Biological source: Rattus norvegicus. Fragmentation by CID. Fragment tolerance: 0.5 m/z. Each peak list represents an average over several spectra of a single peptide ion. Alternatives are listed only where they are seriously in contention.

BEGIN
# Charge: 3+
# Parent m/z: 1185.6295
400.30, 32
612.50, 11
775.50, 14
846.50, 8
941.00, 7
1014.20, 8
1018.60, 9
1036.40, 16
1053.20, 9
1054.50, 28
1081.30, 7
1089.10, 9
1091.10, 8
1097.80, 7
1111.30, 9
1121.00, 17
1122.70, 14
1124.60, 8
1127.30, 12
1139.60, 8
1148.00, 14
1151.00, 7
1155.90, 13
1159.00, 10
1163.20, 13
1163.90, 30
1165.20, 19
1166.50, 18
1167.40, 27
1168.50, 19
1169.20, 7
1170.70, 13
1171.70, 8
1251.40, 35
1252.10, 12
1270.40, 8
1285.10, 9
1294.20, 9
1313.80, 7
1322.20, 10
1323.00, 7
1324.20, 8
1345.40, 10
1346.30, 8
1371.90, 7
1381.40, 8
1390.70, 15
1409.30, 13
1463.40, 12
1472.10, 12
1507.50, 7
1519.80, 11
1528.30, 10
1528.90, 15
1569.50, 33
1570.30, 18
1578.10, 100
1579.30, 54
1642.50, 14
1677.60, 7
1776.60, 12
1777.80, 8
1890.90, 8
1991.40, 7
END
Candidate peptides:
1) LLQQVEETLPDNALLVVDGGDFVATAAYLVQPR [90%]
PTMs: none | Formula: C160H256N40O51 | Monoisotopic mass: 3553.8668 Da | Intensity explained: 39% | Cleavages seen: 8 of 32
Peak labels:
m/z 400.30: y3
m/z 612.50: y5
m/z 775.50: y6
m/z 846.50: y7
m/z 1018.60: y9
m/z 1054.50: b9
m/z 1170.70: y11-H2O
m/z 1251.40: y24++
m/z 1390.70: b27++
m/z 1463.40: b28-H2O++
m/z 1472.10: b28++
m/z 1519.80: b29-H2O++
m/z 1528.90: b29++
m/z 1569.50: b30-H2O++
m/z 1578.10: b30++
m/z 1642.50: b31++